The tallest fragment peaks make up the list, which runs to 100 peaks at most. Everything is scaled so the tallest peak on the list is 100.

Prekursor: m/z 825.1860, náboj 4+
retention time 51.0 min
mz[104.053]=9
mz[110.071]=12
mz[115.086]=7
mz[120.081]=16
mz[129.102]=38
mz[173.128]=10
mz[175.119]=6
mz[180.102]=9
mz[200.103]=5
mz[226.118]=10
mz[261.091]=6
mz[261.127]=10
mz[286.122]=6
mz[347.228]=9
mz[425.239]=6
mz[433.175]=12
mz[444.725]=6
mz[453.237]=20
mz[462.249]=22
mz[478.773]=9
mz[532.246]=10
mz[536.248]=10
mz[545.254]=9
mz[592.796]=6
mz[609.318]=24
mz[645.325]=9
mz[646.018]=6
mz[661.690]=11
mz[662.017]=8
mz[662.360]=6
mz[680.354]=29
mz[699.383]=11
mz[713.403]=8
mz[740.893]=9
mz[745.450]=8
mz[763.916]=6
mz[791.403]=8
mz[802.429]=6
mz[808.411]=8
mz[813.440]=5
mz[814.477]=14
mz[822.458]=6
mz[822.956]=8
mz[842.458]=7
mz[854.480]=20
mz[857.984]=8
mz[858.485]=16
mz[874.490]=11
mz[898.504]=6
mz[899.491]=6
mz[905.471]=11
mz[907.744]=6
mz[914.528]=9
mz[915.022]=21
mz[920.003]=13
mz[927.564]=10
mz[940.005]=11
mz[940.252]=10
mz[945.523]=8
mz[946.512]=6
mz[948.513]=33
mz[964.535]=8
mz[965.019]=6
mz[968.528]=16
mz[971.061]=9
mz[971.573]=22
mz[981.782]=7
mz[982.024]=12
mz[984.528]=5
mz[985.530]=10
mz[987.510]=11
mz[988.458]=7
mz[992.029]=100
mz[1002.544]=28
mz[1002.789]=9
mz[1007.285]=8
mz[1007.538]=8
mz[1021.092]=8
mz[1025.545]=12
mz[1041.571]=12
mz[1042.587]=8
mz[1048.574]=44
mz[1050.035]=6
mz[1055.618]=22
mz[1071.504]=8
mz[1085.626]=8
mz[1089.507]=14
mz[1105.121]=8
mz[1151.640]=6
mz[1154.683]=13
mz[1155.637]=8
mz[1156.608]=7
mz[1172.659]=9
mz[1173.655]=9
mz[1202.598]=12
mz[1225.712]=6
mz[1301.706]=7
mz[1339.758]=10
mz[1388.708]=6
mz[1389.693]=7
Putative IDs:
1. VKTDEETGQTLISGMGELHLEIIIDRLMR: 0.90
Molecular formula: C141H241N39O47S2; Theoretical neutral mass: 3296.7108 Da; Mass error: +1.2 ppm; Backbone bonds with an ion: 9 of 28; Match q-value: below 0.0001; From protein: Elongation factor G (fusA, B2UMU2); Position in protein: 462-490; Organism: Akkermansia muciniphila
Assigned peaks:
- 175.119: y1+
- 854.480: y14++
- 920.003: y15++
- 948.513: y16++
- 992.029: y17++
- 661.690: y17+++
- 1048.574: y18++
- 699.383: y18+++
- 1105.121: y19++
- 1155.637: y20++
- 813.440: y21+++
- 988.458: b9+
- 1089.507: b10+
- 545.254: b10++
- 1202.598: b11+
- 940.005: y16-NH3++
- 1071.504: b10-H2O+
- 536.248: b10-H2O++
- 592.796: b11-H2O++
- 104.053: imm(M)
- 110.071: imm(H)
Likely also present: ATMEVILATKIEGLGAEADLVTVK, charge 3, m/z 824.79; its peaks: y3+ 347.228, b4+ 433.175, b5+ 532.246, b6+ 645.325, y7+ 745.450, y8+ 874.490, y9+ 945.523, y10+ 1002.544, y12+ 1172.659

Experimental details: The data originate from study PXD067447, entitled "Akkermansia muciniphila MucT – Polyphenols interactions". Sample origin: Akkermansia muciniphila ATCC BAA-835. Conditions of this sample: strain: MucT (ATCC BAA-835); material: cells; medium: basal medium; treatment: vehicle control; time: 21 h. Peptides were produced with trypsin as the protease. Which instrument and fragmentation? Orbitrap Exploris 480 and HCD.